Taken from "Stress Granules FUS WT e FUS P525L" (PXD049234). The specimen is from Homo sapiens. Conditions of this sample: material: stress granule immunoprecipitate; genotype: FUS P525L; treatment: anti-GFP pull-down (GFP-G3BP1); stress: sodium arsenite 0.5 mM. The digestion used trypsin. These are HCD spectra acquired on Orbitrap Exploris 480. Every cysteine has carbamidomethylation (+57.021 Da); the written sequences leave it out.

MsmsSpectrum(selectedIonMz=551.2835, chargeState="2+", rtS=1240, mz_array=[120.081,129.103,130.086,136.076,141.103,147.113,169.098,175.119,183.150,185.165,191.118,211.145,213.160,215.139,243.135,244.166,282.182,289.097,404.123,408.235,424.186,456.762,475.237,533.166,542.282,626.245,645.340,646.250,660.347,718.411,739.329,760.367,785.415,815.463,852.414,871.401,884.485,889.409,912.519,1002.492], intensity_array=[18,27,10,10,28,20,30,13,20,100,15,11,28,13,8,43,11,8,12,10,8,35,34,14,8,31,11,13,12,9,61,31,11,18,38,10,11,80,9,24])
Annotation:
y(1)+: 147.113
y(2)+: 244.166
y(5)+: 645.340
y(6)+: 760.367
y(7)+: 889.409
y(8)+: 1002.492
b(2)+: 213.160
y(1)-H2O+: 129.103
y(1)-NH3+: 130.086
y(7)-H2O+: 871.401
a(2)+: 185.165
prec-H2O++: 542.282
LP-CO internal: 183.150
LP internal: 211.145
LE-CO internal: 215.139
LE internal: 243.135
CQ internal: 289.097
DCQ internal: 404.123
EDCQ internal: 533.166
Proposed peptides:
1) VLEDCQLPK (very high, 99%)
Mods: only the fixed ones | Elemental formula: C47H80N12O16S | Calculated monoisotopic mass: 1100.5536 Da | Precursor error: -1.0 ppm | Backbone bonds with an ion: 6 of 8 | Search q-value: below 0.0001 | Taxon: Homo sapiens | Measured neutral mass: 1100.552 Da